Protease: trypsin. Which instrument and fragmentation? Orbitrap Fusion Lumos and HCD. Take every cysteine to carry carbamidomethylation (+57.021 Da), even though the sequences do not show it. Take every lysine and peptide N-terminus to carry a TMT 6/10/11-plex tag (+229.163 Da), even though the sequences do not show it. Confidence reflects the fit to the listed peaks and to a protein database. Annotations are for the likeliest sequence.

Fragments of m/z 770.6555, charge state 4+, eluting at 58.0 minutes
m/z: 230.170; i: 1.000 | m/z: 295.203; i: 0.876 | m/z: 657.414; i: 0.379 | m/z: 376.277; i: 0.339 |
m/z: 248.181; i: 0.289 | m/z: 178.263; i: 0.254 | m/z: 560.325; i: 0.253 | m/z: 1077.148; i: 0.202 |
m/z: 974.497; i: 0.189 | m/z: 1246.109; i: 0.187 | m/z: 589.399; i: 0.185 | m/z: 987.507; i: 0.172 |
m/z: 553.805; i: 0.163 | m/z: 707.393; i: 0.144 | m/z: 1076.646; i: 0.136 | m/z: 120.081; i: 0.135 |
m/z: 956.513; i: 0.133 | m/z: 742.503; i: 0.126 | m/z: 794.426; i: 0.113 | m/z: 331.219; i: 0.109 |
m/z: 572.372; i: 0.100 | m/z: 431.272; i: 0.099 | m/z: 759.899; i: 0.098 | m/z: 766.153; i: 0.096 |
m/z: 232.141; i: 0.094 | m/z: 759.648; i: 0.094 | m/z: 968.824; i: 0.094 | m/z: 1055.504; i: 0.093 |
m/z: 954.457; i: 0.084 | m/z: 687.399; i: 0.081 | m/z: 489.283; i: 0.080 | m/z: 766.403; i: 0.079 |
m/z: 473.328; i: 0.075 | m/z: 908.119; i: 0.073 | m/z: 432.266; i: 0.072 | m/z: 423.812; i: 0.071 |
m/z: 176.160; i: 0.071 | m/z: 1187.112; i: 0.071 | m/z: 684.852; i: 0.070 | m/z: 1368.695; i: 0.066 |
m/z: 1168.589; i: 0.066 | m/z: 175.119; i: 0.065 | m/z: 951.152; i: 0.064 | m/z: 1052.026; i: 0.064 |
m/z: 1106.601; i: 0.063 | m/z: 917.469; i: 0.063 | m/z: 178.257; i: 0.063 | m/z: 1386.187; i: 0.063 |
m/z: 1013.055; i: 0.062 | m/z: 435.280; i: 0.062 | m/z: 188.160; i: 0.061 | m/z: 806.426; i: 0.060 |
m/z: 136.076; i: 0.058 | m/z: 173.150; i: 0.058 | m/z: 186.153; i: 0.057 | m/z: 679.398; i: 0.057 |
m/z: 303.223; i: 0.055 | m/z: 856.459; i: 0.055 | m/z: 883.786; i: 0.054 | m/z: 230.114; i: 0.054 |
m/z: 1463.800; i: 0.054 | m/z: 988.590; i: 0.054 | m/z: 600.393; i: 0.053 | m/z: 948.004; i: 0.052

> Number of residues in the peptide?
The peptide is 21 residues long.

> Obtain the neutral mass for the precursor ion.
3078.593 Da, the result of (m/z minus 1.00728) times 4.

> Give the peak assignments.
376.277 [y1] | 589.399 [y3] | 295.203 [y3 2+] | 489.283 [y7 2+] | 1106.601 [y8] | 553.805 [y8 2+] | 1368.695 [y10] | 684.852 [y10 2+] | 956.513 [y13 2+] | 1013.055 [y14 2+] | 1187.112 [y17 2+] | 331.219 [b1] | 432.266 [b2] | 560.325 [b3] | 707.393 [b4] | 794.426 [b5] | 954.457 [b6] | 1055.504 [b7] | 1168.589 [b8] | 856.459 [b11 2+] | 987.507 [b13 2+] | 1052.026 [b14 2+] | 1246.109 [b18 2+] | 572.372 [y3-NH3] | 687.399 [y4-NH3] | 948.004 [y13-NH3 2+] | 303.223 [a1] | 679.398 [a4] | 766.153 [precursor-H2O 4+] | 766.403 [precursor-NH3 4+] | 230.114 [TQ internal] | 657.414 [LGEK internal] | 120.081 [immonium F] | 230.170 [whole tag]

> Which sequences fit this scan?
TTQFSCTLGEKFDETTADGRK
Confidence: 0.99